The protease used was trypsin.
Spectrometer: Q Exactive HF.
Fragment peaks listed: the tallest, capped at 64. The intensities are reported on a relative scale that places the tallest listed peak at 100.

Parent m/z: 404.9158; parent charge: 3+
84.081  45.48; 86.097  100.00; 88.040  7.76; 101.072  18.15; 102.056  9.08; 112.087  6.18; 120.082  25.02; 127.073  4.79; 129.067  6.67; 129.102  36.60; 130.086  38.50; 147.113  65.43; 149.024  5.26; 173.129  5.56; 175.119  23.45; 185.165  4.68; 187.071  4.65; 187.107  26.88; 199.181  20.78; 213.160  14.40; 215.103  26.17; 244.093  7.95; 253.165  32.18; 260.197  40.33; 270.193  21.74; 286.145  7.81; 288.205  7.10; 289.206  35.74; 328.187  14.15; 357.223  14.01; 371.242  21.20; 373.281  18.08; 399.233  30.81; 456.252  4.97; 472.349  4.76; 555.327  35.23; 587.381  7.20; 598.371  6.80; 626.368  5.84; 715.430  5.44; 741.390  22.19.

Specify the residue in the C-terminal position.
K = lysine.

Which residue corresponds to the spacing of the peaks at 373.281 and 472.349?
That is a gap of 99.068, so it matches valine (V) (residue mass 99.068).

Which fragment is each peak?
y(1) +K at 147.11, y(2) +L at 260.20, y(3) +L at 373.28, y(4) +V at 472.35, y(5) +D at 587.38, y(7) +GA at 715.43, b(2) +LR at 270.19, b(3) +E at 399.23, b(5) +VG at 555.33, b(6) +A at 626.37, b(7) +D at 741.39, y(1)-H2O at 129.10, y(1)-NH3 at 130.09, b(2)-NH3 at 253.17, a(3) at 371.24, a(6) at 598.37, internal GA-CO at 101.07, internal GA at 129.07, internal VL-CO at 185.17, internal AD at 187.07, internal DV-CO at 187.11, internal VL at 213.16, internal DV at 215.10, internal GAD at 244.09, internal DVL at 328.19, imm(K-NH3) at 84.08, imm(L/I) at 86.10, imm(D) at 88.04, imm(E) at 102.06, imm(R-NH3) at 112.09

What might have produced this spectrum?
LREVGADVLLK
Probability: 99%